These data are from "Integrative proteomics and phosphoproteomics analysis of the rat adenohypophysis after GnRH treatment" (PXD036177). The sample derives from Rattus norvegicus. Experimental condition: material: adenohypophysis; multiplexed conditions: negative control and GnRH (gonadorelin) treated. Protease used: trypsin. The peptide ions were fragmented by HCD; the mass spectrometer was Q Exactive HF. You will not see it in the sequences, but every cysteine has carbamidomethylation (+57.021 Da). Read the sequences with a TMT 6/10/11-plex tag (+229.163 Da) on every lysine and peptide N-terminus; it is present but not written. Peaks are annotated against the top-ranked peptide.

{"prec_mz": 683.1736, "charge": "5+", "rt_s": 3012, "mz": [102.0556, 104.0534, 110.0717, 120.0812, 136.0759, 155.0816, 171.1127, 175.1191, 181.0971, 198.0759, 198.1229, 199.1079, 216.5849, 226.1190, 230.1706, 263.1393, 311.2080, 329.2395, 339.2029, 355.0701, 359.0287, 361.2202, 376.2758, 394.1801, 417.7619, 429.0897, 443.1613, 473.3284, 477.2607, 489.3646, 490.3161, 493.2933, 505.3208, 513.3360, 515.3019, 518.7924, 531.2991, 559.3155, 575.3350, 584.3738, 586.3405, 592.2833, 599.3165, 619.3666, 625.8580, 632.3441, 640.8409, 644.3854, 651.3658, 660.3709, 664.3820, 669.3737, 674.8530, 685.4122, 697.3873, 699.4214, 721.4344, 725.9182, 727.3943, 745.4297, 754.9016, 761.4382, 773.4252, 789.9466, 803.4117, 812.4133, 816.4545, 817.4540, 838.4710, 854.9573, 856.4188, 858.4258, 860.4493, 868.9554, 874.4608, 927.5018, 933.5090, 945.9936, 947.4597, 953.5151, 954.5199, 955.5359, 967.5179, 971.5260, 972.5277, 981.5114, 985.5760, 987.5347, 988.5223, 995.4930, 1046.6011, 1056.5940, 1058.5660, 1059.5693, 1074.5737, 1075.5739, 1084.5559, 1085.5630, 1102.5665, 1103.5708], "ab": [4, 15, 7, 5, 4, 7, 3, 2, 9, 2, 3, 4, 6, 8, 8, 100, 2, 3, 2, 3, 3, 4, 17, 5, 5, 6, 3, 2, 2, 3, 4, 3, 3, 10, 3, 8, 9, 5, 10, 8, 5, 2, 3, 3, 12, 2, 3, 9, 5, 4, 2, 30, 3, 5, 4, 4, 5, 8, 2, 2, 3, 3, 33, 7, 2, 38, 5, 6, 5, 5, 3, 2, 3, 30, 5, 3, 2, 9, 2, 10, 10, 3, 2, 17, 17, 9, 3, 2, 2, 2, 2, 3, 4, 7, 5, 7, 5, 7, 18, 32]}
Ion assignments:
110.0717 → imm. H
226.1190 → int. PGA
230.1706 → intact tag
329.2395 → b(1)
339.2029 → int. LPGA
361.2202 → y(4)²⁺
376.2758 → y(1)
417.7619 → y(5)²⁺
513.3360 → y(2)
515.3019 → b(3)
518.7924 → y(7)²⁺
559.3155 → y(14)³⁺
575.3350 → y(8)²⁺
584.3738 → y(3)
586.3405 → b(4)
625.8580 → y(9)²⁺
640.8409 → b(11)²⁺
660.3709 → y(10)-H2O²⁺
669.3737 → y(10)²⁺
697.3873 → b(12)²⁺
699.4214 → b(5)
721.4344 → y(4)
725.9182 → y(11)²⁺
754.9016 → b(13)²⁺
761.4382 → y(12)²⁺
789.9466 → y(13)²⁺
803.4117 → b(14)-H2O²⁺
812.4133 → b(14)²⁺
838.4710 → y(14)²⁺
860.4493 → b(15)-NH3²⁺
868.9554 → b(15)²⁺
945.9936 → b(17)²⁺
981.5114 → b(18)²⁺
1056.5940 → b(9)
ID: VADALTNAASHLDDLPGALSTLSDLHAHK
P(correct): 99%
Not ruled out: none in contention
PTMs: only the fixed ones | Formula: C143[13C]8H245N39[15N]2O48 | Backbone bonds with an ion: 22 of 28 | Observed mass: 3410.832 Da